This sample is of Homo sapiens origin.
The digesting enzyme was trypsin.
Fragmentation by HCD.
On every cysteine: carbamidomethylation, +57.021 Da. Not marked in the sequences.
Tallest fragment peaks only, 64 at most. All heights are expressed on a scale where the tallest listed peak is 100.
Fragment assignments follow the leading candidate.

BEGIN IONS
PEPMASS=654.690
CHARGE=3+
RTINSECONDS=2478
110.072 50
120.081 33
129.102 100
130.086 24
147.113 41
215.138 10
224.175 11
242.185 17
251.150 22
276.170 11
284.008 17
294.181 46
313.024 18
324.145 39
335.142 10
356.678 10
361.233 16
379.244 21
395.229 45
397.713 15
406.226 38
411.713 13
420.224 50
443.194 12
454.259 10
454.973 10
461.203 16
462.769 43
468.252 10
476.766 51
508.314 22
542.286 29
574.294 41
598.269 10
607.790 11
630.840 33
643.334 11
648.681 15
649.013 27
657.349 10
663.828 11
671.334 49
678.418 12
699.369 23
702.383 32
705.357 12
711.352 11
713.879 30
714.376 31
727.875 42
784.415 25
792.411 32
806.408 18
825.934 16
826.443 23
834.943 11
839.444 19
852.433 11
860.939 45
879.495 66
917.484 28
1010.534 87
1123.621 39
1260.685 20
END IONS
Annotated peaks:
147.113 y1 +K
294.181 y2 +F
395.229 y3 +T
508.314 y4 +I
678.418 y6 +GI
879.495 y8 +SN
1010.534 y9 +M
1123.621 y10 +L
1260.685 y11 +H
630.840 y11(2+)
699.369 y12(2+) +H
792.411 y13(2+) +W
860.939 y14(2+) +H
574.294 y14(3+)
917.484 y15(2+) +L
242.185 b2 +KL
379.244 b3 +H
702.383 b5 +WH
839.444 b6 +H
420.224 b6(2+)
476.766 b7(2+) +L
542.286 b8(2+) +M
671.334 b11(2+) +SNG
727.875 b12(2+) +I
784.415 b13(2+) +I
834.943 b14(2+) +T
129.102 y1-H2O
130.086 y1-NH3
276.170 y2-H2O
852.433 y14-NH3(2+)
224.175 b2-H2O
361.233 b3-H2O
411.713 b6-NH3(2+)
468.252 b7-NH3(2+)
825.934 b14-H2O(2+)
648.681 parent-H2O(3+)
649.013 parent-NH3(3+)
215.138 int IT
251.150 int LH
324.145 int HW
461.203 int HWH
110.072 immonium H
120.081 immonium F
826.443 b14-H2O(2+) iso1
Call: KLHWHHLMSNGIITFK
ID confidence: 0.99
Modifications: none | Backbone bonds with an ion: 14 of 15 | Source protein: Cullin-5 (CUL5, Q93034)